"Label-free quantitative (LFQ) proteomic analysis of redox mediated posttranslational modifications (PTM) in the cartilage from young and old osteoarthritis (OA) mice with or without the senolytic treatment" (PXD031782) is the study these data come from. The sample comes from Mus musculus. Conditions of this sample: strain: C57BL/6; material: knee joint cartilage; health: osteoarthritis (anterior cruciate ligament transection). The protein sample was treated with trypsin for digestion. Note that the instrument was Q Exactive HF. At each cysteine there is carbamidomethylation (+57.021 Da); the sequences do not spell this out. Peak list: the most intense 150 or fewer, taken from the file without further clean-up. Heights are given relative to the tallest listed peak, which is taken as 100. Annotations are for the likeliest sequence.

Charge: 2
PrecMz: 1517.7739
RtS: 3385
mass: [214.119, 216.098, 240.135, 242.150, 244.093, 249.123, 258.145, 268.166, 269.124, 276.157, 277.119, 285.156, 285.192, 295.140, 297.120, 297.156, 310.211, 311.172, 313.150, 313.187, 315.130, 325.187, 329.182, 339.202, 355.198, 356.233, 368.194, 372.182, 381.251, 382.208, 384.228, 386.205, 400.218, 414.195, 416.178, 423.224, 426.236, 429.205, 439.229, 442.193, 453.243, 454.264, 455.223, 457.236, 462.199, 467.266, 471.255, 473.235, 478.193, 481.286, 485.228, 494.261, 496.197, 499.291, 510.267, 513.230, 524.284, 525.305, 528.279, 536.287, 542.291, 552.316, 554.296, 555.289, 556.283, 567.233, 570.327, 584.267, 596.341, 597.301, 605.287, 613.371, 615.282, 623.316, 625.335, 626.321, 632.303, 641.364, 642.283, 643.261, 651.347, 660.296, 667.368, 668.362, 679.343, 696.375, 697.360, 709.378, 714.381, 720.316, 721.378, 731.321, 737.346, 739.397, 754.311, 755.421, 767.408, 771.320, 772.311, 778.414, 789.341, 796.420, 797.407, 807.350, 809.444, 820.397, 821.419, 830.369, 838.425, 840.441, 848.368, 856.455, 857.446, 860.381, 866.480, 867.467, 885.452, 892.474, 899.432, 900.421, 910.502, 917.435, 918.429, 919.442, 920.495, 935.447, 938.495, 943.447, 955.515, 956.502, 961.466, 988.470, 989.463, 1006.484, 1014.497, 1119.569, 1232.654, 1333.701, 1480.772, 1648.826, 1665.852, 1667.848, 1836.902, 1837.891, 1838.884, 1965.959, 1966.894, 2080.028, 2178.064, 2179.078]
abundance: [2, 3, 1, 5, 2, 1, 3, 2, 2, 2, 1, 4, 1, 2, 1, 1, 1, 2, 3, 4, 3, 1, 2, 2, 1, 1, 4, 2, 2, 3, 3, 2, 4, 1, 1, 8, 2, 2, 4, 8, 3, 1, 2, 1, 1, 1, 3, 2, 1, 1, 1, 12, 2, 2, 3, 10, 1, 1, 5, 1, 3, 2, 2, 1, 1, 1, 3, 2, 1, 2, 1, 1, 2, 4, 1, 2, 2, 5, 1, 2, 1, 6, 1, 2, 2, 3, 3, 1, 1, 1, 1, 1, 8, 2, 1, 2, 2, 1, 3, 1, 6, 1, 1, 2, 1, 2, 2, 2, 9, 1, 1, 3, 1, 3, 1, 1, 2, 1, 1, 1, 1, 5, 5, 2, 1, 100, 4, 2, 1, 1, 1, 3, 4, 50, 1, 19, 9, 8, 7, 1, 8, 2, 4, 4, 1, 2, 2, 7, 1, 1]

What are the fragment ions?
276.16: y2 +EK | 423.22: y3 +F | 494.26: y4 +A | 737.35: y6 +NE | 935.45: y8 +PT | 1006.48: y9 +A | 1119.57: y10 +L | 1232.65: y11 +L | 1333.70: y12 +T | 1480.77: y13 +F | 1665.85: y15 +GQ | 2080.03: y19 | 242.15: b3 +AAV | 313.19: b4 +A | 384.23: b5 +A | 471.26: b6 +S | 528.28: b7 +G | 641.36: b8 +L | 856.46: b10 +NT | 955.52: b11 +V | 258.15: y2-H2O | 720.32: y6-NH3 | 917.44: y8-H2O | 988.47: y9-H2O | 989.46: y9-NH3 | 1648.83: y15-NH3 | 453.24: b6-H2O | 510.27: b7-H2O | 938.50: b11-NH3 | 285.19: a4 | 613.37: a8 | 216.10: int NT | 244.09: int NE | 249.12: int FT | 277.12: int FE | 285.16: int GLN | 295.14: int PTN-H2O | 297.12: int NEA-H2O | 311.17: int LNT-H2O | 313.15: int PTN | 315.13: int NEA | 329.18: int LNT | 386.21: int GLNT | 416.18: int TNEA | 442.19: int PTNE | 462.20: int NEAF | 513.23: int PTNEA | 660.30: int PTNEAF

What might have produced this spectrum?
AAVAASGLNTVLEGDGQFTLLAPTNEAFEK
ID confidence: confident, 99%